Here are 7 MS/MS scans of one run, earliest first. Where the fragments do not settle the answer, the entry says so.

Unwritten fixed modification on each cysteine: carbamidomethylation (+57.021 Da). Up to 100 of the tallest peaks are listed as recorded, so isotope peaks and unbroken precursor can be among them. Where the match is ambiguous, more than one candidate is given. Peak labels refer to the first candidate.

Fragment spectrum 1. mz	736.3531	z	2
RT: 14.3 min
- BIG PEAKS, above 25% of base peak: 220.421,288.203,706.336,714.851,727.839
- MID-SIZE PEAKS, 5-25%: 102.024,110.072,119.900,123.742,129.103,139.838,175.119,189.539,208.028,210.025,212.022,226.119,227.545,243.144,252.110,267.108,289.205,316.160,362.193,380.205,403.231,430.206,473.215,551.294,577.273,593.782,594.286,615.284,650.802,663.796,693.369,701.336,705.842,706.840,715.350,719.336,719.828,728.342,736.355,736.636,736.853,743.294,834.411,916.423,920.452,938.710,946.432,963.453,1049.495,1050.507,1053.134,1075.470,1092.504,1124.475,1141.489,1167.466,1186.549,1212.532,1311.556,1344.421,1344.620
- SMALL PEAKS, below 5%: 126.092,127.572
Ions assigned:
m/z 110.072: imm. H
m/z 175.119: y1
m/z 226.119: b2-NH3
m/z 243.144: b2
m/z 288.203: y2
m/z 289.205: y2 M+1
m/z 362.193: b3-H2O
m/z 380.205: b3
m/z 403.231: y3
m/z 615.284: y9(2+)
m/z 663.796: y10-NH3(2+)
m/z 727.839: precursor-NH3(2+)
m/z 728.342: precursor-NH3(2+) M+1
m/z 736.355: precursor(2+)
m/z 736.853: precursor(2+) M+1
m/z 834.411: y6
m/z 946.432: y7-NH3
m/z 963.453: y7
m/z 1075.470: y8-NH3
m/z 1092.504: y8
m/z 1167.466: b9-NH3
m/z 1212.532: y9-NH3
Likeliest peptide: KNHEEEMK[+43.0058]DLR
Estimated probability: 0.75

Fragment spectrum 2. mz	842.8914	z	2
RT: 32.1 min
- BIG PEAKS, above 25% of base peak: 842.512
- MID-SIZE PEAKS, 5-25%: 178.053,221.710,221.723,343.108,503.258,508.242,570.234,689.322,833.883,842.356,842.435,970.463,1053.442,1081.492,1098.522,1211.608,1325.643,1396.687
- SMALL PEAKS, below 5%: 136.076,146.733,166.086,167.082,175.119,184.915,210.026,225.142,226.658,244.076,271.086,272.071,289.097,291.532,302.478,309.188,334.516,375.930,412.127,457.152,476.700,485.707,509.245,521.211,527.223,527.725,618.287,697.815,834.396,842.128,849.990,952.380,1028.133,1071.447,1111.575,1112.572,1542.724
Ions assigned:
m/z 175.119: y1
m/z 271.086: b2-H2O
m/z 272.071: b2-NH3
m/z 289.097: b2
m/z 343.108: b3-NH3
m/z 457.152: b4-NH3
m/z 503.258: y4
m/z 570.234: b5-NH3
m/z 618.287: y5
m/z 689.322: y6
m/z 833.883: precursor-H2O(2+)
m/z 970.463: y9
m/z 1081.492: y10-NH3
m/z 1098.522: y10
m/z 1211.608: y11
m/z 1325.643: y12
m/z 1396.687: y13
Likeliest peptide: QCANLQN[-17.0265]AIADAEQR
Estimated probability: 0.70

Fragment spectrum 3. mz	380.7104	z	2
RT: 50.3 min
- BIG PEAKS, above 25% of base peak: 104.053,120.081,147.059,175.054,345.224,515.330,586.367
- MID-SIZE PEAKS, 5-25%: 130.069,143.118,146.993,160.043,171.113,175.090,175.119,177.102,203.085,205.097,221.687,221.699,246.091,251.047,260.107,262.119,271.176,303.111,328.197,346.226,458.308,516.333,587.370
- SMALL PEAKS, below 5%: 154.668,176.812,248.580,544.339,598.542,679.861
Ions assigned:
m/z 104.053: imm. M
m/z 147.059: a1
m/z 175.054: b1
m/z 175.119: y1
m/z 246.091: b2
m/z 303.111: b3
m/z 458.308: y4
m/z 515.330: y5
m/z 516.333: y5 M+1
m/z 586.367: y6
m/z 587.370: y6 M+1
Likeliest peptide: [+43.0058]-MAGALVR
Estimated probability: 0.75
Not ruled out: [+43.0058]-MAGLAVR 0.10

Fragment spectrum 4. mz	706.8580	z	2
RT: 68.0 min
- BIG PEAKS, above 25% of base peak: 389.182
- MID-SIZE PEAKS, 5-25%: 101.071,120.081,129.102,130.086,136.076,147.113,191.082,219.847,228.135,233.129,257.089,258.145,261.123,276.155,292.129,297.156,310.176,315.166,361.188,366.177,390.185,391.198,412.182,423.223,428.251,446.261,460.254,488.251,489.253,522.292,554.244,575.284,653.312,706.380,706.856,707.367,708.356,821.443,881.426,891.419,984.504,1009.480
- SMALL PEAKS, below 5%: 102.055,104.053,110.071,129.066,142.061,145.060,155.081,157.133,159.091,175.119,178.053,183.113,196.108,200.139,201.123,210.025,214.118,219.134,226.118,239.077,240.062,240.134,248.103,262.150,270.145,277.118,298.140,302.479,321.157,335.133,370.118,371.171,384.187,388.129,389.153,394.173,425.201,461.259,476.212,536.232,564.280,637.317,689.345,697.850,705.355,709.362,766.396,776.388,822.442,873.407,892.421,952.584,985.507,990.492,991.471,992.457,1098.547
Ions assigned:
m/z 102.055: imm. E
m/z 120.081: imm. F
m/z 129.102: a1
m/z 130.086: y1-NH3
m/z 136.076: imm. Y
m/z 147.113: y1
m/z 196.108: b2-H2O
m/z 214.118: b2
m/z 258.145: y2-H2O
m/z 276.155: y2
m/z 297.156: b3-H2O
m/z 298.140: b3-NH3
m/z 315.166: b3
m/z 391.198: int(NYL)
m/z 412.182: b4-NH3
m/z 423.223: y3
m/z 522.292: y4
m/z 637.317: y5
m/z 697.850: precursor-H2O(2+)
m/z 706.856: precursor(2+)
m/z 776.388: b7
m/z 821.443: y7
m/z 822.442: y7 M+1
m/z 873.407: b8-H2O
m/z 891.419: b8
m/z 892.421: b8 M+1
m/z 984.504: y8
m/z 985.507: y8 M+1
m/z 990.492: b9
m/z 1098.547: y9
Likeliest peptide: [+27.9949]-KGTNYLADVFEK
Estimated probability: 0.85
Modified residues: formylation on the N-terminus | Monoisotopic mass: 1411.6983 Da | Precursor mass error: +2.2 ppm | Protein: Protein S100-A7 (S100A7, P31151)

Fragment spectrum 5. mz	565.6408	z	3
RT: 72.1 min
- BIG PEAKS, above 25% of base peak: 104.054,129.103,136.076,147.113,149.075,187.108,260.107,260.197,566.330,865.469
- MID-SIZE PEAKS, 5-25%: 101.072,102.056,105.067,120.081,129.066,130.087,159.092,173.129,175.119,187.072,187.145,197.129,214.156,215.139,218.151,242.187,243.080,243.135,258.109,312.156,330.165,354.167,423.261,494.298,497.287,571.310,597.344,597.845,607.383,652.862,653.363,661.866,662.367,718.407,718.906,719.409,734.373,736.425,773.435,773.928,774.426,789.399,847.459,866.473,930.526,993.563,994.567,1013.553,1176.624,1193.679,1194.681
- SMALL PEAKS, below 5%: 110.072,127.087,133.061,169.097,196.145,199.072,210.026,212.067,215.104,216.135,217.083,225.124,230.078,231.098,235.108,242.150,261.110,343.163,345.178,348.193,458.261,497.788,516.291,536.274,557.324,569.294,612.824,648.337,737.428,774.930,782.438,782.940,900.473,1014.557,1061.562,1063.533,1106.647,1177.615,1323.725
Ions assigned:
m/z 101.072: imm. Q
m/z 102.056: imm. E
m/z 104.054: imm. M
m/z 129.103: y1-H2O
m/z 130.087: y1-NH3
m/z 136.076: imm. Y
m/z 147.113: y1
m/z 199.072: int(ES-H2O)
m/z 214.156: int(QI-CO)
m/z 215.139: int(IE-CO)
m/z 217.083: int(ES)
m/z 225.124: int(IE-H2O)
m/z 235.108: int(AY)
m/z 242.150: int(QI)
m/z 242.187: y2-H2O
m/z 243.080: b2-NH3
m/z 243.135: int(IE)
m/z 260.107: b2
m/z 260.197: y2
m/z 261.110: b2 M+1
m/z 312.156: int(IES-H2O)
m/z 330.165: int(IES)
m/z 348.193: int(LAY)
m/z 423.261: y3
m/z 458.261: int(ESLK)
m/z 494.298: y4
m/z 497.287: y8(2+)
m/z 497.788: y8(2+) M+1
m/z 597.344: y10(2+)
m/z 597.845: y10(2+) M+1
m/z 607.383: y5
m/z 652.862: y11-H2O(2+)
m/z 653.363: y11-H2O(2+) M+1
m/z 661.866: y11(2+)
m/z 662.367: y11(2+) M+1
m/z 718.407: y12(2+)
m/z 718.906: y12(2+) M+1
m/z 719.409: y12(2+) M+2
m/z 736.425: y6
m/z 737.428: y6 M+1
m/z 773.435: y13-H2O(2+)
m/z 773.928: y13-NH3(2+)
m/z 774.426: y13-NH3(2+) M+1
m/z 774.930: y13-NH3(2+) M+2
m/z 782.438: y13(2+)
m/z 782.940: y13(2+) M+1
m/z 847.459: y7-H2O
m/z 865.469: y7
m/z 866.473: y7 M+1
m/z 993.563: y8
m/z 994.567: y8 M+1
m/z 1106.647: y9
m/z 1193.679: y10
m/z 1194.681: y10 M+1
Likeliest peptide: MQIESLKEELAYLK
Estimated probability: 0.99
Modified residues: none | Monoisotopic mass: 1693.8961 Da | Precursor mass error: +2.7 ppm | Protein: Keratin, type I cytoskeletal 14 (KRT14, P02533) | Cleavage: one end was not made by the enzyme

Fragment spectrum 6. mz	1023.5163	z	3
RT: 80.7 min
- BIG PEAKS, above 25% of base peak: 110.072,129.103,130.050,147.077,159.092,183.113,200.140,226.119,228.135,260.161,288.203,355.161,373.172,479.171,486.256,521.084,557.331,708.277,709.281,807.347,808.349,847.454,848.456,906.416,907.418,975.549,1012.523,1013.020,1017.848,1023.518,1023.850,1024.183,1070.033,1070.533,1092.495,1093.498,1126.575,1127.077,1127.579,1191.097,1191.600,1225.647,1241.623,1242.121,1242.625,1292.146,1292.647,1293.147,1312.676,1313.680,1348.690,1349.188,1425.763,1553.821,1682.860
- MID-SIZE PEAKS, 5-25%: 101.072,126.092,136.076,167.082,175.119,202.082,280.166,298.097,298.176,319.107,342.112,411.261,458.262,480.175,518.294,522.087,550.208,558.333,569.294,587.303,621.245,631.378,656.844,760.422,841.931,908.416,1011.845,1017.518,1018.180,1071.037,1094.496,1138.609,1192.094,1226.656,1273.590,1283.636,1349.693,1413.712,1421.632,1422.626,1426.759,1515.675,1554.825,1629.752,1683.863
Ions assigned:
m/z 101.072: imm. Q
m/z 136.076: imm. Y
m/z 175.119: y1
m/z 200.140: int(NI-CO)
m/z 226.119: b2-H2O
m/z 228.135: int(NI)
m/z 288.203: y2
m/z 355.161: b3-H2O
m/z 373.172: b3
m/z 458.262: a4
m/z 486.256: b4
m/z 518.294: y4
m/z 569.294: b5-H2O
m/z 587.303: b5
m/z 631.378: y5
m/z 656.844: y11(2+)
m/z 760.422: y6
m/z 841.931: y14(2+)
m/z 847.454: y7
m/z 848.456: y7 M+1
m/z 975.549: y8
m/z 1012.523: y17(2+)
m/z 1013.020: y17(2+) M+1
m/z 1017.518: precursor-H2O(3+)
m/z 1017.848: precursor-H2O(3+) M+1
m/z 1018.180: precursor-H2O(3+) M+2
m/z 1023.518: precursor(3+)
m/z 1023.850: precursor(3+) M+1
m/z 1024.183: precursor(3+) M+2
m/z 1070.033: y18(2+)
m/z 1070.533: y18(2+) M+1
m/z 1071.037: y18(2+) M+2
m/z 1126.575: y19(2+)
m/z 1127.077: y19(2+) M+1
m/z 1127.579: y19(2+) M+2
m/z 1138.609: y9
m/z 1191.097: y20(2+)
m/z 1191.600: y20(2+) M+1
m/z 1192.094: y20(2+) M+2
m/z 1225.647: y10
m/z 1226.656: y10 M+1
m/z 1241.623: y21(2+)
m/z 1242.121: y21(2+) M+1
m/z 1242.625: y21(2+) M+2
m/z 1273.590: b11
m/z 1283.636: y22-NH3(2+)
m/z 1292.146: y22(2+)
m/z 1292.647: y22(2+) M+1
m/z 1293.147: y22(2+) M+2
m/z 1312.676: y11
m/z 1313.680: y11 M+1
m/z 1348.690: y23(2+)
m/z 1349.188: y23(2+) M+1
m/z 1349.693: y23(2+) M+2
m/z 1425.763: y12
m/z 1426.759: y12 M+1
m/z 1553.821: y13
m/z 1554.825: y13 M+1
m/z 1682.860: y14
m/z 1683.863: y14 M+1
Likeliest peptide: [+27.9949]-SKELTTEIDNNIEQISSYKSEITELR
Estimated probability: 0.90
Modified residues: formylation on the N-terminus | Monoisotopic mass: 3067.5197 Da | Precursor mass error: +2.4 ppm | Protein: Keratin, type I cytoskeletal 10 (KRT10, P13645)

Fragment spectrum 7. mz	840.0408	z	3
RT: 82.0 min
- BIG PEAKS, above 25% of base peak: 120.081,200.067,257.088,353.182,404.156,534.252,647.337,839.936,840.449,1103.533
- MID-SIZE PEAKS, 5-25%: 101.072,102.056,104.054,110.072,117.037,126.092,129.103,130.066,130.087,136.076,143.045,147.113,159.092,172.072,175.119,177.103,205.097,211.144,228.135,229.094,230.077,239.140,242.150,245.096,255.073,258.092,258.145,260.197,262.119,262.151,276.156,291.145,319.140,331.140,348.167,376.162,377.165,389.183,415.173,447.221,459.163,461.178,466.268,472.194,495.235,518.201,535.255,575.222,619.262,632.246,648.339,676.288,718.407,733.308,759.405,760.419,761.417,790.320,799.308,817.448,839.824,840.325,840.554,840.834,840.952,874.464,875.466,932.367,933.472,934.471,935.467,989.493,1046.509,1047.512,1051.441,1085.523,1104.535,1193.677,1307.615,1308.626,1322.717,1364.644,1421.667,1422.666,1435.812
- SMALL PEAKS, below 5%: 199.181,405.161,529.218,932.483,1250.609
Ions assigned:
m/z 129.103: y1-H2O
m/z 130.087: y1-NH3
m/z 147.113: y1
m/z 159.092: imm. W
m/z 172.072: b3
m/z 229.094: b4
m/z 415.173: b5
m/z 447.221: y5
m/z 472.194: b6
m/z 676.288: y8
m/z 733.308: y9
Likeliest peptide: GGGGWGSWGGGRGGGGGAGKGGGGDGGGQ[+0.9840]GGK at M+1
Estimated probability: 0.60

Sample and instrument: Sample source (organism): Homo sapiens. Recorded for this sample: material: skin epidermis. The protease here was trypsin. Fragment spectra were generated by HCD and measured on Q Exactive.